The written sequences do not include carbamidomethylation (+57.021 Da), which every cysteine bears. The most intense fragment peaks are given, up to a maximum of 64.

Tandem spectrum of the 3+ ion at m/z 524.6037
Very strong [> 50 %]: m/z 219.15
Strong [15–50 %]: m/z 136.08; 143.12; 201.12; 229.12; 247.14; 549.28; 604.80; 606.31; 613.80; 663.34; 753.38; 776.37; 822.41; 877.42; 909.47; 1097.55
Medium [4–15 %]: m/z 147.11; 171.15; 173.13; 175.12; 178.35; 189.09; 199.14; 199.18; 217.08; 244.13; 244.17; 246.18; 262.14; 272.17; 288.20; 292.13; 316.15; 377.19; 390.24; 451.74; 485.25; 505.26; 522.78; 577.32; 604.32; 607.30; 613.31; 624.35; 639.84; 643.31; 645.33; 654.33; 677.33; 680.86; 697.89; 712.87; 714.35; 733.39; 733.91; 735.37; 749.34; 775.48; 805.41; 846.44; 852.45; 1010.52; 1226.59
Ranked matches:
1. FVVESTGVFTDKDK - 0.99
PTMs: none; Monoisotopic mass: 1570.7879 Da; Precursor mass error: +0.9 ppm; Matched intensity: 63%; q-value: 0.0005; Peptide ends: one end was not made by the enzyme; Residues whose order the peaks leave open: none
Marked peaks: 147.11 -> y1, 171.15 -> int. VV-CO, 189.09 -> int. ST, 199.14 -> int. VV, 201.12 -> int. VE-CO, 217.08 -> int. ES, 219.15 -> a2, 229.12 -> int. VE, 244.13 -> y2-H2O, 247.14 -> b2, 262.14 -> y2, 316.15 -> int. VES, 377.19 -> y6 2+, 390.24 -> y3, 505.26 -> y4, 549.28 -> y10 2+, 604.80 -> y11-H2O 2+, 606.31 -> y5, 613.80 -> y11 2+, 645.33 -> b6-H2O, 654.33 -> y12-H2O 2+, 663.34 -> b6, 712.87 -> y13 2+, 735.37 -> y6-H2O, 753.38 -> y6, 852.45 -> y7, 909.47 -> y8, 1010.52 -> y9, 1097.55 -> y10, 1226.59 -> y11

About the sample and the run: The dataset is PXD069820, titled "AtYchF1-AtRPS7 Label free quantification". Source species: Arabidopsis thaliana. Conditions of this sample: material: whole seedlings; time: 11 days old. Proteins were proteolysed with trypsin. The instrument was Orbitrap Fusion Lumos, and the fragmentation method was HCD.